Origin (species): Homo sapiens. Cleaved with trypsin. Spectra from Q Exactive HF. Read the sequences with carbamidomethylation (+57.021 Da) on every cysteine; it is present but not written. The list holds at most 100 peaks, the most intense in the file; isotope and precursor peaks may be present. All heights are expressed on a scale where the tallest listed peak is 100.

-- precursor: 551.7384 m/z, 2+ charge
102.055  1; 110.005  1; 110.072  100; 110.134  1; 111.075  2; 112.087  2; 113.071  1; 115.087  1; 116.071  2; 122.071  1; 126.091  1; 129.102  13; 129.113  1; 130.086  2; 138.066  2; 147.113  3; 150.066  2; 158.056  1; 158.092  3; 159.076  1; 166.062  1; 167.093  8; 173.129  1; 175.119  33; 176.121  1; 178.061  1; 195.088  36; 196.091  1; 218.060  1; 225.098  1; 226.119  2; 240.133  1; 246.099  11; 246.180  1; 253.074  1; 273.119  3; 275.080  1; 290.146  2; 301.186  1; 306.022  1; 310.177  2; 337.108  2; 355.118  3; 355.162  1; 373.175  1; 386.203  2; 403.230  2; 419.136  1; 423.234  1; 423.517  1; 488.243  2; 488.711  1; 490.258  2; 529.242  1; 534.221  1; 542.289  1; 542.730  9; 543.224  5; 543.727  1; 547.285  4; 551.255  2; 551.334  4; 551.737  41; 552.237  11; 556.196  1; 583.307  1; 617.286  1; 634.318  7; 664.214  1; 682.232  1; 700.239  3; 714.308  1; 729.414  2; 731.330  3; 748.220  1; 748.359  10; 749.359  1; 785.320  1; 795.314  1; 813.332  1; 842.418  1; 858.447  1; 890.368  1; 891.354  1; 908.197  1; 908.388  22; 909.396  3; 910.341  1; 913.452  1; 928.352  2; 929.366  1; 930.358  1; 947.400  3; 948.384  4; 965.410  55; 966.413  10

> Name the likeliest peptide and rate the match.
1. HGCNSGSIDR (firm)

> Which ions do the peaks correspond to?
175.119 = y1, 290.146 = y2, 403.230 = y3, 490.258 = y4, 547.285 = y5, 634.318 = y6, 748.359 = y7, 908.388 = y8, 965.410 = y9, 195.088 = b2, 355.118 = b3, 556.196 = b5, 813.332 = b8, 928.352 = b9, 158.092 = y1-NH3, 273.119 = y2-NH3, 386.203 = y3-NH3, 617.286 = y6-NH3, 731.330 = y7-NH3, 947.400 = y9-H2O, 948.384 = y9-NH3, 337.108 = b3-H2O, 682.232 = b7-H2O, 795.314 = b8-H2O, 910.341 = b9-H2O, 167.093 = a2, 542.730 = prec-H2O²⁺, 543.224 = prec-NH3²⁺, 551.737 = prec²⁺, 218.060 = GC internal, 275.080 = CN internal, 373.175 = GSID internal, 419.136 = GCNS internal, 110.072 = imm. H, 112.087 = imm. R-NH3, 129.113 = imm. R, 111.075 = imm. H isotope, 176.121 = y1 isotope, 196.091 = b2 isotope, 543.727 = prec-NH3²⁺ isotope, 552.237 = prec²⁺ isotope, 749.359 = y7 isotope, 909.396 = y8 isotope, 966.413 = y9 isotope

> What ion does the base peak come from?
The ion imm. H gives the peak at m/z 110.072; it corresponds to the immonium ion of histidine.

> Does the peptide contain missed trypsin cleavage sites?
None.